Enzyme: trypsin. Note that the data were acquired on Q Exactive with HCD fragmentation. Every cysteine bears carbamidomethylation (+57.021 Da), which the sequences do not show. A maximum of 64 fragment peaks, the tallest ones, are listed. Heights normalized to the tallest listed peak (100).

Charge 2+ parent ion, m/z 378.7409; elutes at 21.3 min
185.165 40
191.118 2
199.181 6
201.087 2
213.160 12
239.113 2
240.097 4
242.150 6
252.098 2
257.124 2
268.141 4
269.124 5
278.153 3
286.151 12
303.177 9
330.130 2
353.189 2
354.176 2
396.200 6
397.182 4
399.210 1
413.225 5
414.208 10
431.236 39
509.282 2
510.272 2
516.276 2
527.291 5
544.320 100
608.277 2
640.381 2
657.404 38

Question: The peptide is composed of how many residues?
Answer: 7 residues in total.

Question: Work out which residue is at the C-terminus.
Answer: Arginine, written R.

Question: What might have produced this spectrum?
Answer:
1) VLLAGQR, 98%

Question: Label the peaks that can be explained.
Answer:
y2 +QR 303.177
y4 +AG 431.236
y5 +L 544.320
y6 +L 657.404
b2 +VL 213.160
y2-NH3 286.151
y4-H2O 413.225
y4-NH3 414.208
y5-NH3 527.291
y6-NH3 640.381
a2 185.165
int LAG 242.150
int AGQ 257.124